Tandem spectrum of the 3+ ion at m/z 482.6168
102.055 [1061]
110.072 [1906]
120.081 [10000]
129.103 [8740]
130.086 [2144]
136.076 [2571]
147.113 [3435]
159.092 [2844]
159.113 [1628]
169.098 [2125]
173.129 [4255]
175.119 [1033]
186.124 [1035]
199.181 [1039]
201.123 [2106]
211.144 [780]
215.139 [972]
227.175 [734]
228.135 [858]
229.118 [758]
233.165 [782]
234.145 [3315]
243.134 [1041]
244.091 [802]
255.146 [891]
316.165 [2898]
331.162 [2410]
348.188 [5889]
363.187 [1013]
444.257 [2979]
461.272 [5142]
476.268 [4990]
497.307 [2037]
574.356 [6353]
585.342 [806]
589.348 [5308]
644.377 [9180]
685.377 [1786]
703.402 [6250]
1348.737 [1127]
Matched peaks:
E immonium: 102.055
F immonium: 120.081
y(1)-H2O: 129.103
y(1)-NH3: 130.086
y(1): 147.113
internal PA: 169.098
a(2): 173.129
internal II-CO: 199.181
b(2): 201.123
internal EI-CO: 215.139
internal II: 227.175
internal IN: 228.135
internal VE: 229.118
y(2): 234.145
internal EI: 243.134
internal PAF: 316.165
y(3)-NH3: 331.162
y(3): 348.188
internal KPAF: 444.257
y(4): 461.272
b(5): 497.307
y(5): 574.356
b(6): 644.377
y(6): 703.402
Potential peptides:
#1 SLKPAFVEIINSK, secure, 99%
Modified residues: none | Monoisotopic mass: 1444.8290 Da | Precursor error: -0.3 ppm | Share of listed intensity explained: 75% | Protein match: Triosephosphate isomerase (BJF96_g1677, A0A2J8EY50) | Protein positions: 234-246 | Species: Verticillium dahliae | Stretches of unproven order: S1-L2, K3-A5

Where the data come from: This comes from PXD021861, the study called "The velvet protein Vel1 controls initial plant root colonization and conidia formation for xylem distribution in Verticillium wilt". Sample species: Verticillium dahliae JR2. Sample details: strain: JR2; material: mycelium; medium: potato dextrose medium; time: 72 h growth; extract: GFP-Trap affinity pull-down. The peptides result from digestion with trypsin. The peptides were measured on Q Exactive HF. Fragment m/z values are singly charged equivalents where a charge could be assigned, and as recorded otherwise.